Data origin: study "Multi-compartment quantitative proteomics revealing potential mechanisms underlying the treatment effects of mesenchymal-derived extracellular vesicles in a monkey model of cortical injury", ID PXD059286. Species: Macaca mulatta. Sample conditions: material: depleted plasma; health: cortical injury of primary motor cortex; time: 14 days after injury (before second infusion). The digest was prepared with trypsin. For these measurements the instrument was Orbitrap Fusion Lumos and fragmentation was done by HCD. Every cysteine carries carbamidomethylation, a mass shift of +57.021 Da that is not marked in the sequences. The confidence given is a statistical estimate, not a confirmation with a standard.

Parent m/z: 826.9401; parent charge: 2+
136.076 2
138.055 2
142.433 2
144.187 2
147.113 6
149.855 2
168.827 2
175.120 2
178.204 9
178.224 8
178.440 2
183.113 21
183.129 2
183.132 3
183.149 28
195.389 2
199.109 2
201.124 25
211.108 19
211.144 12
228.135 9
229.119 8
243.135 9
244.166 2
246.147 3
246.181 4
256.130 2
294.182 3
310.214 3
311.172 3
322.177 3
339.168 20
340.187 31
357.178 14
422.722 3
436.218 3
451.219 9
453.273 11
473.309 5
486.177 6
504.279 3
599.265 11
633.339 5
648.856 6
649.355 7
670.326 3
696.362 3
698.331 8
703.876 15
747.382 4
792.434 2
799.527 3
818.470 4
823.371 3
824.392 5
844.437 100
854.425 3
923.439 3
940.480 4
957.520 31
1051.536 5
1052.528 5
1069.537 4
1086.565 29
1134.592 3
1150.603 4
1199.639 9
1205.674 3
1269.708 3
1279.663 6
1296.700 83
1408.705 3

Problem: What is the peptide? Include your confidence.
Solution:
1. EVQPIELPNCNLVK | 0.99

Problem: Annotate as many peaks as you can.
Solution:
mz,ion
844.437,y7
1296.700,y11
957.520,y8
340.187,internal-PIE
1086.565,y9
183.149,internal-PI-CO
201.124,a2
339.168,b3-H2O
211.108,b2-H2O
703.876,y12-H2O^2+
357.178,b3
211.144,internal-PI
599.265,internal-PNCNL
453.273,internal-PIEL
243.135,internal-IE
228.135,internal-VQ
1199.639,y10
229.119,b2
698.331,internal-PNCNLV
649.355,y11^2+ M+1
147.113,y1
648.856,y11^2+
486.177,internal-PNCN
1279.663,y11-NH3
473.309,y4
633.339,y5
246.181,y2
1069.537,y9-NH3
747.382,y6
422.722,y7^2+
436.218,b4-H2O
322.177,internal-PIE-H2O
696.362,b6

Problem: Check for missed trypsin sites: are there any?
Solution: The peptide contains none.